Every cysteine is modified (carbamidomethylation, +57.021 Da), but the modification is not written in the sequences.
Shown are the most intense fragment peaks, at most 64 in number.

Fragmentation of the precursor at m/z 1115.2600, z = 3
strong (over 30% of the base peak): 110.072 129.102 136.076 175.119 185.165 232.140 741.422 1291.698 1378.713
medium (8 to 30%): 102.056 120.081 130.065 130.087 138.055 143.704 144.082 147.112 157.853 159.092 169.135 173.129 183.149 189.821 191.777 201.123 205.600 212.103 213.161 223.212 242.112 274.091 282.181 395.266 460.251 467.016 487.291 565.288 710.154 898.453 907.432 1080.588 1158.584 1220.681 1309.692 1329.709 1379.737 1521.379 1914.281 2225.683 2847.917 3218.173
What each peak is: 102.056 is Imm-E, 110.072 is Imm-H, 120.081 is Imm-F, 159.092 is Imm-W, 173.129 is internal-LS-28, 175.119 is y1, 185.165 is a2, 201.123 is internal-LS, 212.103 is internal-PN, 213.161 is b2, 232.140 is y2, 282.181 is internal-IPA, 395.266 is b4-18, 460.251 is y4, 741.422 is y7, 1080.588 is y10, 1291.698 is y12, 1378.713 is y13
Putative IDs: {"VLLSLEHGLWAPN(deam)LHFHSPNPEIPALLDGR": "75%", "VLLSLEHGLWAPNLHFHSPNPEIPALLDGR picked at isotope +1": "15%"}
Protein: Fatty acid synthase (FASN, P49327) | Position in protein: 344-373 | Protein's organism: Homo sapiens

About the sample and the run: Origin (species): Homo sapiens. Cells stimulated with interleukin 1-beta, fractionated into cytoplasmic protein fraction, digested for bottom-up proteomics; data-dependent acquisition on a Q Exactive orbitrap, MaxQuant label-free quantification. The proteins were cleaved with trypsin. For these spectra the fragmentation method was HCD.